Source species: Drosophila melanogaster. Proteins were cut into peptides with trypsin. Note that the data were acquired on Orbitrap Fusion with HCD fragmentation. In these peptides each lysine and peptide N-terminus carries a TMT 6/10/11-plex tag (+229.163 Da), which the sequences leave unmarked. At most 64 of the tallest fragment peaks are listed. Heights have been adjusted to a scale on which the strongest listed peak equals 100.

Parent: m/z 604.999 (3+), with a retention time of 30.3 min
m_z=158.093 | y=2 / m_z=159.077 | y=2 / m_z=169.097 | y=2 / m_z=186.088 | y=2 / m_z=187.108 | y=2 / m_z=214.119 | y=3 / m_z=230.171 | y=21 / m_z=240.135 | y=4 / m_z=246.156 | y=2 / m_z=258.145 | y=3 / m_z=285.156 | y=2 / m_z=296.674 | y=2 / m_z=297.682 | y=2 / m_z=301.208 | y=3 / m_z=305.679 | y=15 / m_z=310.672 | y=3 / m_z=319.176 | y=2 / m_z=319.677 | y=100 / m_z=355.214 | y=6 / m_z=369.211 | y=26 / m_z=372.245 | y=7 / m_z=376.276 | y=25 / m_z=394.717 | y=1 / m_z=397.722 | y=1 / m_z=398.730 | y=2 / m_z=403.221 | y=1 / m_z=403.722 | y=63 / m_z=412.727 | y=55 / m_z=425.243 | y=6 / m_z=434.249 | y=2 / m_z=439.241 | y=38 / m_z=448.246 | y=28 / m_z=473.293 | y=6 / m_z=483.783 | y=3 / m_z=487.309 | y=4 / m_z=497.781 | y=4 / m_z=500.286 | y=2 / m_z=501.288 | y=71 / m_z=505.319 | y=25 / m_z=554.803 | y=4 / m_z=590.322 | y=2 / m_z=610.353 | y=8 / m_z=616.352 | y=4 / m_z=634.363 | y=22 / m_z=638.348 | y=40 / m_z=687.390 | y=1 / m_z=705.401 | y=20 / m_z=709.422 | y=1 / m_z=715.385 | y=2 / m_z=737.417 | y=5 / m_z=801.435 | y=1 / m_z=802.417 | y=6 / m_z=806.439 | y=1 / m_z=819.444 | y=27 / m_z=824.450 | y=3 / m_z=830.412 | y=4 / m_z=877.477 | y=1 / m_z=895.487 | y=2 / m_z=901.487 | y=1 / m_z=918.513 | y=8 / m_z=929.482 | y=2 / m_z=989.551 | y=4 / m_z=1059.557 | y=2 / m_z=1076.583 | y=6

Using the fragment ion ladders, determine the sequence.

Charge 3+ and m/z 604.999 put the neutral mass of the precursor at 1811.975 Da.

Reading from the C-terminal end, the y series starts at water plus a proton (19.018):
y1 376.276: +357.258 = K(+229.16)
y2 505.319: +129.043 = E
y3 634.363: +129.044 = E
y4 705.401: +71.038 = A
y5 819.444: +114.043 = N
y6 918.513: +99.069 = V
y7 989.551: +71.038 = A
y8 1076.583: +87.032 = S
Spacing between the final y ion and MH+: 736.40 = an open gap

From the N-terminus, the b series, with one proton (1.007) as its origin:
b1 301.208: +300.201 = A with the terminal +229.16
b2 372.245: +71.037 = A
b3 501.288: +129.043 = E
b4 638.348: +137.060 = H
b5 737.417: +99.069 = V
b6 824.450: +87.033 = S
b7 895.487: +71.037 = A

Result: AAEHVSAVNAEEK, 1811.978 Da (calculated).

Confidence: 99%
Ions assigned:
* 158.093 = int NA-CO
* 159.077 = int SA
* 169.097 = int VS-H2O
* 186.088 = int NA
* 187.108 = int VS
* 214.119 = int VN
* 230.171 = tag ion
* 240.135 = int VSA-H2O
* 258.145 = int VSA
* 285.156 = int AVN
* 301.208 = b1
* 310.672 = b4-H2O++
* 319.677 = b4++
* 369.211 = b5++
* 372.245 = b2
* 376.276 = y1
* 403.722 = b6-H2O++
* 412.727 = b6++
* 439.241 = b7-H2O++
* 448.246 = b7++
* 473.293 = a3
* 487.309 = y2-H2O
* 497.781 = b8++
* 501.288 = b3
* 505.319 = y2
* 554.803 = b9++
* 590.322 = b10++
* 610.353 = a4
* 616.352 = y3-H2O
* 634.363 = y3
* 638.348 = b4
* 687.390 = y4-H2O
* 705.401 = y4
* 709.422 = a5
* 737.417 = b5
* 801.435 = y5-H2O
* 802.417 = y5-NH3
* 806.439 = b6-H2O
* 819.444 = y5
* 824.450 = b6
* 877.477 = b7-H2O
* 895.487 = b7
* 901.487 = y6-NH3
* 918.513 = y6
* 989.551 = y7
* 1059.557 = y8-NH3
* 1076.583 = y8